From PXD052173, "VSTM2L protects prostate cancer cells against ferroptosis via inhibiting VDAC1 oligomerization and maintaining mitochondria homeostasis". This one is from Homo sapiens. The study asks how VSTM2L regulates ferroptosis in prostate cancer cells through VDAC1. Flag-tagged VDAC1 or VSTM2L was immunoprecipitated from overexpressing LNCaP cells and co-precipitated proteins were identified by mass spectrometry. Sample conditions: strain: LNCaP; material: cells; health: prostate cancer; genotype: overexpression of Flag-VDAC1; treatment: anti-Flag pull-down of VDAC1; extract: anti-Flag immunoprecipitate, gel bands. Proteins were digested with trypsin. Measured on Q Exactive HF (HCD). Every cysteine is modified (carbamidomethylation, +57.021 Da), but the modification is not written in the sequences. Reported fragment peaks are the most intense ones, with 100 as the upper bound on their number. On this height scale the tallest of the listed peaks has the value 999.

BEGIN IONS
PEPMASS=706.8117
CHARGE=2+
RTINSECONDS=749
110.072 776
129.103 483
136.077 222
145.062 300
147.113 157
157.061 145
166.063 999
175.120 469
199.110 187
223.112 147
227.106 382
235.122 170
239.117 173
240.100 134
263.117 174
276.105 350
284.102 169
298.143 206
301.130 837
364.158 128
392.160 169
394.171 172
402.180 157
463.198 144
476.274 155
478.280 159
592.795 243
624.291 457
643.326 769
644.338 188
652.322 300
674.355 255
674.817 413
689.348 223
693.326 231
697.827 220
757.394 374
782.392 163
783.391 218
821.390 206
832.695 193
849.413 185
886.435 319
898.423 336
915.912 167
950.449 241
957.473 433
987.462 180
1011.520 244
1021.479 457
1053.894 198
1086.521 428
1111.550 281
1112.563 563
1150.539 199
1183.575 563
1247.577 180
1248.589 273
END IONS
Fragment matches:
b1	166.063
imm(H)	110.072
y11-CH4SO	1183.575
y1	175.120
y9	1021.479
y11^2+	624.291
y10-CH4SO	1086.521
parent-CH4SO^2+	674.817
y11 isotope	1248.589
y6	674.355
y8	950.449
parent-H2O^2+	697.827
y7	821.390
int. PEA	298.143
y10	1150.539
y11	1247.577
b2	263.117
a2	235.122
b3	392.160
b4	463.198
a3	364.158
Proposed peptide: [Formyl]-HPEAEM[Oxidation]AQNSVR (85%)
Modifications: formylation on the N-terminus and oxidation on M6 | Calculated mass: 1411.6150 Da | Cleavages seen: 7 of 11 | Residues the ladder does not order: A7-V11